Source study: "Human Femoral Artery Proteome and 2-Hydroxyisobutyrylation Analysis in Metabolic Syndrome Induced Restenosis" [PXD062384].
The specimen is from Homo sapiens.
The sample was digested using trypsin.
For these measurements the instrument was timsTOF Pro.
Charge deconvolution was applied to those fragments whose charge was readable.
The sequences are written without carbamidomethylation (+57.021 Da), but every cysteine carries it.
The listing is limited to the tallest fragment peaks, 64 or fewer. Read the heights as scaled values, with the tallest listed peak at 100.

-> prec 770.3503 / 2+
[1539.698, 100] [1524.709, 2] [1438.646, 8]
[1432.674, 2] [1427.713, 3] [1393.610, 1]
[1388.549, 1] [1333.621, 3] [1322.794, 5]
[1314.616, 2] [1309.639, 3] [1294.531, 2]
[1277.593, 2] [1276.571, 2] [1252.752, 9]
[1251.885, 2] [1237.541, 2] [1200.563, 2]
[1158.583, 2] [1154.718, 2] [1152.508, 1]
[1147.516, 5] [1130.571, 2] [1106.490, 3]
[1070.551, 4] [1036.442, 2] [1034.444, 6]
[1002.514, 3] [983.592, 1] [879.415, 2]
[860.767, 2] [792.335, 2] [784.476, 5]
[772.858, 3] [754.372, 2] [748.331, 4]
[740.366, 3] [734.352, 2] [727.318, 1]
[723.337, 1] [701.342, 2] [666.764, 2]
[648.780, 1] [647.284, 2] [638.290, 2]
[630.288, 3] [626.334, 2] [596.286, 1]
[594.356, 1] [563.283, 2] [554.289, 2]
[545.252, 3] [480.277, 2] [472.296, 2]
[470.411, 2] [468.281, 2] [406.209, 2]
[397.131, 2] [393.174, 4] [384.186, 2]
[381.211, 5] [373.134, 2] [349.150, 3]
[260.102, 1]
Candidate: TYQIGWDTFCVK + a sodium ion in place of a proton (+21.982 Da) (site open)
Confidence: tentative, 40%
Observed mass: 1538.686 Da
Assignments: 406.209 -> y3 | 1034.444 -> y8 | 1147.516 -> y9 | 638.290 -> y10^2 | 1438.646 -> y11 | 393.174 -> b3 | 563.283 -> b5 | 1294.531 -> b10 | 1393.610 -> b11 | 1539.698 -> precursor